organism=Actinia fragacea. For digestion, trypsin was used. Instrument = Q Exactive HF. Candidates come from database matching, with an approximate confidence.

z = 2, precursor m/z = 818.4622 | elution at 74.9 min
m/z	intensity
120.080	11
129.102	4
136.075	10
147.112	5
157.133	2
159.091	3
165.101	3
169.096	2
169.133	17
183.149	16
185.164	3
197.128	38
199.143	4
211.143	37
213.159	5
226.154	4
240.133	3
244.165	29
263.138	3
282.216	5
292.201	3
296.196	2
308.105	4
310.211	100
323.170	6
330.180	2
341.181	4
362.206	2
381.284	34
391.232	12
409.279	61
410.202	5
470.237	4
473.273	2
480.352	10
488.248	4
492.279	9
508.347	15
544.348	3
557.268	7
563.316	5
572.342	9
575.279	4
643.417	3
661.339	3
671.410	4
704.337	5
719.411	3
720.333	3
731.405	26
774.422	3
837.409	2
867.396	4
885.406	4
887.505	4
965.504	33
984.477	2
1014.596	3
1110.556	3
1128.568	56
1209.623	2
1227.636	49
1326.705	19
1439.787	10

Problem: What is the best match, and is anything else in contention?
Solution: VPLVVYFSPAATFPK (very strong, 99%)

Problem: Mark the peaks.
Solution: {"120.08": "F immonium", "129.10": "y1-H2O", "136.08": "Y immonium", "147.11": "y1", "169.10": "PA internal", "169.13": "a2", "183.15": "PL-CO internal", "185.16": "LV-CO internal", "197.13": "b2", "199.14": "VV internal", "211.14": "PL internal", "213.16": "LV internal", "226.15": "y2-H2O", "240.13": "PAA internal", "244.17": "y2", "263.14": "VY internal", "282.22": "a3", "292.20": "b3-H2O", "310.21": "b3", "341.18": "PAAT internal", "362.21": "VVY internal", "381.28": "a4", "391.23": "y3", "409.28": "b4", "480.35": "a5", "488.25": "PAATF internal", "492.28": "y4", "508.35": "b5", "563.32": "y5", "572.34": "PLVVY internal", "643.42": "a6", "671.41": "b6", "719.41": "PLVVYF internal", "731.41": "y7", "887.51": "b8-H2O", "965.50": "y9", "1110.56": "y10-H2O", "1128.57": "y10", "1209.62": "y11-H2O", "1227.64": "y11", "1326.71": "y12", "1439.79": "y13"}

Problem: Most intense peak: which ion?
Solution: At m/z 310.211: b3, corresponding to the first 3 residues (VPL), charge 1+.